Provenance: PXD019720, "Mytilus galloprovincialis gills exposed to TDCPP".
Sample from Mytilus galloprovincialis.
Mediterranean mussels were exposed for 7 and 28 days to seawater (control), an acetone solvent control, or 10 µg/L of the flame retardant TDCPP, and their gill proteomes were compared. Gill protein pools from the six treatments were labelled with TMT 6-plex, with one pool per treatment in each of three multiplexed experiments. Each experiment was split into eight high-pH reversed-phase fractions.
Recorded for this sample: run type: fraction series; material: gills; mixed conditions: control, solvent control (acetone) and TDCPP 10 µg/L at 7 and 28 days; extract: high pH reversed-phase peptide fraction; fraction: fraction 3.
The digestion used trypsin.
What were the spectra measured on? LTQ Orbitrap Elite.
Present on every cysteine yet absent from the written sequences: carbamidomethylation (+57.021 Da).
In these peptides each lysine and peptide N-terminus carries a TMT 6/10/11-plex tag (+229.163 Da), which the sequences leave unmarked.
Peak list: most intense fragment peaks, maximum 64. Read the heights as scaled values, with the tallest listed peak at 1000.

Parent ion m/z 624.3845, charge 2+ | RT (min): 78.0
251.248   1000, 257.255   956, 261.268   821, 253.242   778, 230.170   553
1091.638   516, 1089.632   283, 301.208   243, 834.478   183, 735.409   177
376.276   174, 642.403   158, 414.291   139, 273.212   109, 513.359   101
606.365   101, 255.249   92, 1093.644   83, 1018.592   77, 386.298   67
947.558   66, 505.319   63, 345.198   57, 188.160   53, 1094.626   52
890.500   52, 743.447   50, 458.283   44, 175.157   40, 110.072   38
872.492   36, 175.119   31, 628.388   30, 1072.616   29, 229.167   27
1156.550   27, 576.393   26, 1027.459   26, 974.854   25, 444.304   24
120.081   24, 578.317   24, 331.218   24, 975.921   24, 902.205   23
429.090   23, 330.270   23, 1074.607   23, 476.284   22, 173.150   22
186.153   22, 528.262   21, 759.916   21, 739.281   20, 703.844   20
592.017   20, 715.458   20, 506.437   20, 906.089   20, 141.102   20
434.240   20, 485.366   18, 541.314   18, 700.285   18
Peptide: AIVETEK (prob. 75%); ALVETEK (prob. 20%)
The sequence fits with Ile and with Leu.
Observed mass: 1246.754 Da
What each peak is, taking the likeliest candidate: whole tag 230.170, a1 273.212, b1 301.208, y1 376.276, a2 386.298, b2 414.291, a3 485.366, y2 505.319, b3 513.359, y3 606.365, b4 642.403, a5 715.458, y4 735.409, b5 743.447, y5 834.478, b6 872.492, y6 947.558